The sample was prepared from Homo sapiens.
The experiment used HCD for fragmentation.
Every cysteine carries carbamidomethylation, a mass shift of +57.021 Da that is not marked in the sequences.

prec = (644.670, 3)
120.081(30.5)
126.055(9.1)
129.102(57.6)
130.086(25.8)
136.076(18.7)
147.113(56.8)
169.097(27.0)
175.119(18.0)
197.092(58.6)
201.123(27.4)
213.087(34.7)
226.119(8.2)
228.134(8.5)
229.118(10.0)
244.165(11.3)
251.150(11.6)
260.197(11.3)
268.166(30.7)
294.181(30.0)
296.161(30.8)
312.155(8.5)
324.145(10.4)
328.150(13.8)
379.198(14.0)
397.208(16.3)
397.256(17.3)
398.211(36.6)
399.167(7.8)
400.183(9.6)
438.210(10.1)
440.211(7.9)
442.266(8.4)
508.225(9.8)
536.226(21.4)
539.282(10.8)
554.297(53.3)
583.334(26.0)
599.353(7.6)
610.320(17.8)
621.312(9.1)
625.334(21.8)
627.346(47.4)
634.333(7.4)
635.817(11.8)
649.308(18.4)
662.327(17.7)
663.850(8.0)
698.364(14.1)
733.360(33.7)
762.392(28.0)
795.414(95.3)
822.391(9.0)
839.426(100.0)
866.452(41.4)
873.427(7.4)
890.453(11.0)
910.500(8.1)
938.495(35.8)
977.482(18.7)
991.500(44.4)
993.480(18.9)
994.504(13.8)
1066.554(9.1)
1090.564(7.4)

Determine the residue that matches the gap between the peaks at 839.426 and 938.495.
Taking the difference yields 99.069, in agreement with valine (V), residue mass 99.068.

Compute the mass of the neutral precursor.
1930.988 Da, calculated as (m/z − 1.00728) × 3.

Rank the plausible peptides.
1. KVDVNAPDVQAPDWHLK (0.99)

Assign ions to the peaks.
y1 147.113, y2 260.197, y3 397.256, y4 583.334, y5 698.364, y6 795.414, y6^2 398.211, y7 866.452, y8 994.504, b4 442.266, b6 627.346, b8 839.426, b9 938.495, b10 1066.554, y1-H2O 129.102, y1-NH3 130.086, y8-NH3 977.482, b5-NH3 539.282, b6-NH3 610.320, b8-NH3 822.391, a6 599.353, a9 910.500, int(AP) 169.097, int(PD) 213.087, int(VQ) 228.134, int(HL) 251.150, int(PDV) 312.155, int(WH) 324.145, int(PDW) 399.167, int(DVNA) 400.183, int(PDVQ) 440.211, int(PDWH) 536.226, int(PDWHL) 649.308

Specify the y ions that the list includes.
y1, y2, y3, y4, y5, y6, y7 and y8.